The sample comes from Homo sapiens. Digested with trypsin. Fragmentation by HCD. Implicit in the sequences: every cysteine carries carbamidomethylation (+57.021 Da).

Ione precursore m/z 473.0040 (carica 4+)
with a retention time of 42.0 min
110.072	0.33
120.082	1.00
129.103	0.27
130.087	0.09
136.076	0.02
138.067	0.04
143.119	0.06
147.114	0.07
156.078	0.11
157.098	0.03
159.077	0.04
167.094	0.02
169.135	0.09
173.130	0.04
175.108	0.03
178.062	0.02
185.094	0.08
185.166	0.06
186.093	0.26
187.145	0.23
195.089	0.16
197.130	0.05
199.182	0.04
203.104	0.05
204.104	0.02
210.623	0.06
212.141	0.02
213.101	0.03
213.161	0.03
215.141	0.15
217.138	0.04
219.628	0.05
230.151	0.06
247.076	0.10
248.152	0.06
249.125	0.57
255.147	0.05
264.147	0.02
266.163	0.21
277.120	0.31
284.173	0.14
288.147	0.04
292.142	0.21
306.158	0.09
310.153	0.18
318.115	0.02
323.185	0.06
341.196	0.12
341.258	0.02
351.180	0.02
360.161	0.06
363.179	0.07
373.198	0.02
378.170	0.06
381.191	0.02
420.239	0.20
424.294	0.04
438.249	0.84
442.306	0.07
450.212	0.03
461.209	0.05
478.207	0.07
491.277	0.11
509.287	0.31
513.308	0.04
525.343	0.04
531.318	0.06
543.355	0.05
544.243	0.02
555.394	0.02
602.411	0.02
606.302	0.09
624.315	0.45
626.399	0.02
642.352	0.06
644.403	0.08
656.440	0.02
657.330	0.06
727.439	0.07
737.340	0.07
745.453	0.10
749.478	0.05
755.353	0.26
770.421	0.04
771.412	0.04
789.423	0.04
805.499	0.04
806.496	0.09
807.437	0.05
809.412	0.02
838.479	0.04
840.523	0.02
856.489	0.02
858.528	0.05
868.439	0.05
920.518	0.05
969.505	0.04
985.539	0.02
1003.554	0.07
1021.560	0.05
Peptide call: FETTTKVITLMDAPGHK
Assignment confidence: very strong, 99%
Next best: none close
Calculated monoisotopic mass: 1887.9764 Da; Source protein: HBS1-like protein (HBS1L, Q9Y450); Position in protein: 333-349
Explained peaks: 147.114 y(1), 284.173 y(2), 341.196 y(3), 438.249 y(4), 219.628 y(4) 2+, 509.287 y(5), 255.147 y(5) 2+, 624.315 y(6), 755.353 y(7), 868.439 y(8), 277.120 b(2), 378.170 b(3), 807.437 b(7), 920.518 b(8), 1021.560 b(9), 129.103 y(1)-H2O, 130.087 y(1)-NH3, 266.163 y(2)-H2O, 323.185 y(3)-H2O, 420.239 y(4)-H2O, 606.302 y(6)-H2O, 737.340 y(7)-H2O, 360.161 b(3)-H2O, 461.209 b(4)-H2O, 789.423 b(7)-H2O, 1003.554 b(9)-H2O, 249.125 a(2), 167.094 int. GH-CO, 175.108 int. TT-CO, 185.094 int. TT-H2O, 185.166 int. VI-CO, 187.145 int. IT-CO, 195.089 int. GH, 197.130 int. IT-H2O, 203.104 int. TT, 212.141 int. TK-H2O, 213.161 int. VI, 215.141 int. IT, 230.151 int. TK, 247.076 int. MD, 292.142 int. PGH, 318.115 int. MDA, 341.258 int. KVI, 363.179 int. APGH, 442.306 int. TKVI, 110.072 immonium H, 120.082 immonium F